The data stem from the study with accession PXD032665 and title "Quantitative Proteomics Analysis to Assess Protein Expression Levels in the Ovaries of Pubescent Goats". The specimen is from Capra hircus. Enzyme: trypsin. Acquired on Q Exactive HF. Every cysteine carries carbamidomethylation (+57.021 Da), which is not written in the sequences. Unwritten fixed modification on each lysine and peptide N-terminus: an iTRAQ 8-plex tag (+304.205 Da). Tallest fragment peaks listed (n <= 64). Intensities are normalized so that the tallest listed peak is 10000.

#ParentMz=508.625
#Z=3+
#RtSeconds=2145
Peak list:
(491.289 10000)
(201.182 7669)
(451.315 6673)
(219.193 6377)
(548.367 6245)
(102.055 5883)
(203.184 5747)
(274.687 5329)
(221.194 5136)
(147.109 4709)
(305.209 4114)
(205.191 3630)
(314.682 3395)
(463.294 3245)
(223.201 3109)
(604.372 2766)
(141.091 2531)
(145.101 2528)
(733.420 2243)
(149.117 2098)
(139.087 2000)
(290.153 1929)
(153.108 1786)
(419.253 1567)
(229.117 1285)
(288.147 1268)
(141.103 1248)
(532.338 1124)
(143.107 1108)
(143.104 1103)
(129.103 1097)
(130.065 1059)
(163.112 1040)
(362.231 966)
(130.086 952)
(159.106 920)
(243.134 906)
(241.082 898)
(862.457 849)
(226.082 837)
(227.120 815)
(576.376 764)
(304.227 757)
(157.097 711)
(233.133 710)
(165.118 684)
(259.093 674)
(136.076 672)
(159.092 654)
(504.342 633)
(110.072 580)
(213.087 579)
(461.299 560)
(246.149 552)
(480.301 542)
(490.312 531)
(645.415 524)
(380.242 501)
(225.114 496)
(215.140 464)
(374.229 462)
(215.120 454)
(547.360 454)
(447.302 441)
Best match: WIEENPK (prob. 99%)
Explained intensity: 37%; Organism: Capra hircus; Measured neutral mass: 1522.853 Da; Stretches of unproven order: none
Assignments: imm. E at 102.055, imm. W at 159.092, y2(2+) at 274.687, cleaved tag at 305.209, y1 at 451.315, a1 at 463.294, b1 at 491.289, y2 at 548.367, a2 at 576.376, b2 at 604.372, b3 at 733.420, b4 at 862.457